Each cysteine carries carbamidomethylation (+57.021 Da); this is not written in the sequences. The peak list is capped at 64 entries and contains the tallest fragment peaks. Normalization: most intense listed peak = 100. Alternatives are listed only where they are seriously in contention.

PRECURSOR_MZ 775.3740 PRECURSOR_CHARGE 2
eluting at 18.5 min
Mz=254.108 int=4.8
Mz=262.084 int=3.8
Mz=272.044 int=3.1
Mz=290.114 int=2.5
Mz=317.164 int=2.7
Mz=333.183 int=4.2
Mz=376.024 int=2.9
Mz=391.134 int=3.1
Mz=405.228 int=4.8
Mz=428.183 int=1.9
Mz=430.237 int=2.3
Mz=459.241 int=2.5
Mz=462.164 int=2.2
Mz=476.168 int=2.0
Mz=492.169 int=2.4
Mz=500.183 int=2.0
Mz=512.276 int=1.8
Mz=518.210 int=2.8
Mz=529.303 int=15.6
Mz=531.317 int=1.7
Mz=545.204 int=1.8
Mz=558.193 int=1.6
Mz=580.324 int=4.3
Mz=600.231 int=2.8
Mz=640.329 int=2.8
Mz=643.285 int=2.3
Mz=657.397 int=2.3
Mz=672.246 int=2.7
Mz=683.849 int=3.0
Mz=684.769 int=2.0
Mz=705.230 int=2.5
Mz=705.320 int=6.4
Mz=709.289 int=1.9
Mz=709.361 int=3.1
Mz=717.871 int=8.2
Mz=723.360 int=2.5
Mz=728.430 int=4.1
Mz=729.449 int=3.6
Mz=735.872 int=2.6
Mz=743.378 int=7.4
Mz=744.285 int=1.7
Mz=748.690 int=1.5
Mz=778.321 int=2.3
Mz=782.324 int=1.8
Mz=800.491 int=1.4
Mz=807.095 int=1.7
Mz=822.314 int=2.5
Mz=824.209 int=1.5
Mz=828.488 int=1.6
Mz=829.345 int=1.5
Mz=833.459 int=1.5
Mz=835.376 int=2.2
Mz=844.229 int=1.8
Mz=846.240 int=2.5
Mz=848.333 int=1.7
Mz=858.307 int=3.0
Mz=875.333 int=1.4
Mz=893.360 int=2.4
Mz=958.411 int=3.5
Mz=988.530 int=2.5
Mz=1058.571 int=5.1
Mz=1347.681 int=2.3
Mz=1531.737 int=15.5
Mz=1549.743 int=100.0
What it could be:
#1 DAGM[+15.9949]TACVAKPVSAR (99%)
Elemental formula: C62H108N20O22S2; Explained intensity: 58%; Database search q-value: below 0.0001; Protein match: histidine kinase (CCNA_01777, A0A0H3C7D7); Position in protein: 538-552; Species: Caulobacter vibrioides; Order not fixed by the main ion series: A2-M4, A6-V8, P11-V12, S13-R15
Assignments: y3+ (333.183), b4+ (391.134), b5+ (492.169), y5-NH3+ (512.276), y5+ (529.303), b6-H2O+ (545.204), y11++ (580.324), y6+ (657.397), b7-H2O+ (705.230), y14-NH3++ (709.361), y14++ (717.871), y7+ (728.430), precursor-CH4SO++ (743.378), b8+ (822.314), b9-CH4SO+ (829.345), b9-H2O+ (875.333), b9+ (893.360), y10+ (1058.571), precursor+ (1549.743)

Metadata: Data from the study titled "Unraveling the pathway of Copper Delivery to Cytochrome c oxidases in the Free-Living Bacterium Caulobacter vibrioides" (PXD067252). Origin (species): Caulobacter vibrioides NA1000. The sample: strain: NA1000; material: whole cells. Digestion protease: trypsin. Tandem mass spectra were obtained on timsTOF Pro.